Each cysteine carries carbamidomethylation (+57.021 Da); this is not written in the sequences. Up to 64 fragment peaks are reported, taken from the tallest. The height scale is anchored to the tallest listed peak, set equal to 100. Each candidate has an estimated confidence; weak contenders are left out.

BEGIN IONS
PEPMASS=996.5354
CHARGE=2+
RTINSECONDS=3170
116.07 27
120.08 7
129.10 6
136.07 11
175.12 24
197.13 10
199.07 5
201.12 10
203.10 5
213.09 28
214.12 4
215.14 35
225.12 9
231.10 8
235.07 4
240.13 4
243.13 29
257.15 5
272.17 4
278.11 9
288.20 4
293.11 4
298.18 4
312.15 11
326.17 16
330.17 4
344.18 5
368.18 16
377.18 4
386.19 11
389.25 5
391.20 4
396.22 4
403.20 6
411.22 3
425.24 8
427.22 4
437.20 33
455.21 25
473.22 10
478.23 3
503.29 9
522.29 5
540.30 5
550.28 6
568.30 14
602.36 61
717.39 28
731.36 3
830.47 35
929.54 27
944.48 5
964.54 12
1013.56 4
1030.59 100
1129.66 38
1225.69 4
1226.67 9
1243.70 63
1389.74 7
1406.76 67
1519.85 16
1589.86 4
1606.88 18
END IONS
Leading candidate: EIE[+14.0157]SLYNVTVLDVNTIR (0.85)
PTMs: methylation on E3
Elemental formula: C88H146N22O30
Precursor error: -0.6 ppm
Share of listed intensity explained: 82%
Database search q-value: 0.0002
Source protein: Large ribosomal subunit protein uL23 (rplW, A0A2A6ED28)
Location: 90-106
Taxon: Prevotella intermedia
Residues whose order the peaks leave open: E1-I2
Assignments: 1030.59 y_9, 1406.76 y_12, 1243.70 y_11, 602.36 y_5, 1129.66 y_10, 830.47 y_7, 215.14 a_2, 243.13 b_2, 213.09 internal E[+14.0157]S-H2O, 717.39 y_6, 929.54 y_8, 455.21 b_4-H2O, 175.12 y_1, 1606.88 y_14, 368.18 b_3-H2O, 326.17 internal IE[+14.0157]S-H2O, 1519.85 y_13, 568.30 b_5-H2O, 136.07 imm Y, 386.19 b_3, 473.22 b_4, 201.12 internal SL, 278.11 internal YN, 503.29 y_4, 1226.67 y_11-NH3, 225.12 b_2-H2O, 231.10 internal E[+14.0157]S, 1389.74 y_12-NH3, 203.10 internal E[+14.0157]S-CO, 944.48 b_8-H2O, 344.18 internal IE[+14.0157]S, 389.25 y_3, 257.15 internal IE[+14.0157], 391.20 internal LYN, 377.18 internal YNV, 1589.86 y_14-NH3, 1225.69 y_11-H2O, 214.12 internal NV, 288.20 y_2, 1013.56 y_9-NH3, 478.23 internal SLYN, 731.36 b_6-H2O

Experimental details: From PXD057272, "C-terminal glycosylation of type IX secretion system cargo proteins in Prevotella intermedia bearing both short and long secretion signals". The sample is from Prevotella intermedia ATCC 25611 = DSM 20706. Conditions of this sample: strain: ATCC 25611; medium: brain-heart infusion and tryptic soy broth with hemin, vitamin K and cysteine; time: 24 h growth. Digested with trypsin. Spectra were acquired on Orbitrap Fusion Lumos.